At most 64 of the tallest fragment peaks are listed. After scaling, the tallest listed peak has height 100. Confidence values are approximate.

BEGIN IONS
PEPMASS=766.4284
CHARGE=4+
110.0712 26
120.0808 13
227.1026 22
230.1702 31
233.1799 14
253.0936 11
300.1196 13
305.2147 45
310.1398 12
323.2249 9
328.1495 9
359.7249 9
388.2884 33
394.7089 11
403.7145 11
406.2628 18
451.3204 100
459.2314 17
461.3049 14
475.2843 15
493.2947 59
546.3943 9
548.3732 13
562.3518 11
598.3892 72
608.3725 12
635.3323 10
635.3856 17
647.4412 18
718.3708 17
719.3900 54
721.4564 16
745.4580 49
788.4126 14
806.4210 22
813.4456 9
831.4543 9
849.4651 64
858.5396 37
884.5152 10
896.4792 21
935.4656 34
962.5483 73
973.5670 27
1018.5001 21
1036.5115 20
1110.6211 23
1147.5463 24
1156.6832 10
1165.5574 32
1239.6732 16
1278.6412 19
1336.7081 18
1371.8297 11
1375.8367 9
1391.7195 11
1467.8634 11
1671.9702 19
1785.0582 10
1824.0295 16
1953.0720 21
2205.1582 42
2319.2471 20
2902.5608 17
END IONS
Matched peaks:
* 451.3204 = y1 +K[TMTpro]
* 598.3892 = y2 +F
* 745.4580 = y3 +F
* 858.5396 = y4 +L
* 973.5670 = y5 +D
* 1110.6211 = y6 +H
* 1239.6732 = y7 +E
* 1671.9702 = y8 +K[TMTpro]
* 1785.0582 = y9 +I
* 406.2628 = b1 +[TMTpro]-T
* 493.2947 = b2 +S
* 719.3900 = b4 +PE
* 806.4210 = b5 +S
* 935.4656 = b6 +E
* 1036.5115 = b7 +T
* 1165.5574 = b8 +E
* 1278.6412 = b9 +L
* 1391.7195 = b10 +I
* 1824.0295 = b11 +K[TMTpro]
* 1953.0720 = b12 +E
* 2205.1582 = b14 +HD
* 884.5152 = y9-NH3^2+
* 475.2843 = b2-H2O
* 788.4126 = b5-H2O
* 1018.5001 = b7-H2O
* 1147.5463 = b8-H2O
* 562.3518 = a3
* 227.1026 = int. PE
* 253.0936 = int. HD
* 546.3943 = int. IK[TMTpro]
* 110.0712 = imm. H
* 120.0808 = imm. F
* 305.2147 = cleaved tag
Best hit: [TMTpro]-TSPESETELIK[TMTpro]EHDLFFK[TMTpro]
Match confidence: near certain, 99%
PTMs: a TMTpro tag on the N-terminus, a TMTpro tag on K11 and a TMTpro tag on K18 | Formula: C121[13C]21H223N25[15N]6O42 | Precursor mass error: +1.7 ppm | Matched intensity: 62% | Bonds covered: 16 of 17 | Protein match: Phospholipid-transporting ATPase IF (Atp11b, Q6DFW5) | Organism: Mus musculus

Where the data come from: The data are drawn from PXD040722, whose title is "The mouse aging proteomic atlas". The sample comes from Mus musculus. Conditions of this sample: strain: C57BL/6J; genotype: wild type; mixed in run: ages 6, 15, 24 and 30 months. Enzyme: trypsin. Instrument: Orbitrap Fusion Lumos.